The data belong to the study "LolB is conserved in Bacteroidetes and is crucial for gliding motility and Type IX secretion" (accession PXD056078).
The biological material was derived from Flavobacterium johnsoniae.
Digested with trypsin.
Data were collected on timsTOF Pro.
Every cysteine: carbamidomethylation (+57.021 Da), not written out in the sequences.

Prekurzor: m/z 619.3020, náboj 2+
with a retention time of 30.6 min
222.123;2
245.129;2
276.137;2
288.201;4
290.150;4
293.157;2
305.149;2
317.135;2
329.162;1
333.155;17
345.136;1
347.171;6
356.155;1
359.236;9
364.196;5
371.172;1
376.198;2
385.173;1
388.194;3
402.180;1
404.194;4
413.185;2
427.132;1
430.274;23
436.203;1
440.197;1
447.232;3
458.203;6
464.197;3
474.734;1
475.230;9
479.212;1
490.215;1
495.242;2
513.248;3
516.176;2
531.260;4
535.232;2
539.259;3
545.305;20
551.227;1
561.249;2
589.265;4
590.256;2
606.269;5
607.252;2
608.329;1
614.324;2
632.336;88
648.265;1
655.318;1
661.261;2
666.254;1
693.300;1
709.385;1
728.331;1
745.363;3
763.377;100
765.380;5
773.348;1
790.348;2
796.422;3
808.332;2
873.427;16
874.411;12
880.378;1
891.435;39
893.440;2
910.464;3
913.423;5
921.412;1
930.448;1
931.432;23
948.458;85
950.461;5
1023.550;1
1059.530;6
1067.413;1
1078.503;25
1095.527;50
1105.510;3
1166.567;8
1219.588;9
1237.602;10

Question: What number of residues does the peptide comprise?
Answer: The peptide is 12 residues long.

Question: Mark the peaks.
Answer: {"288.201": "y2", "290.150": "b3", "329.162": "b4-H2O", "333.155": "int(FGQ)", "347.171": "b4", "359.236": "y3", "404.194": "int(AFGQ)", "430.274": "y4", "447.232": "a5", "458.203": "b5-NH3", "464.197": "int(FGQM)", "474.734": "y9(2+)", "475.230": "b5", "539.259": "y10-H2O(2+)", "545.305": "y5", "606.269": "b6", "614.324": "y6-H2O", "632.336": "y6", "693.300": "b7", "745.363": "y7-H2O", "763.377": "y7", "808.332": "b8", "873.427": "y8-H2O", "874.411": "y8-NH3", "891.435": "y8", "930.448": "y9-H2O", "931.432": "y9-NH3", "948.458": "y9", "1078.503": "y10-NH3", "1095.527": "y10", "1166.567": "y11", "1237.602": "p"}

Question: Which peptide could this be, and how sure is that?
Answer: AAFGQMSDAALR
Confidence: 99%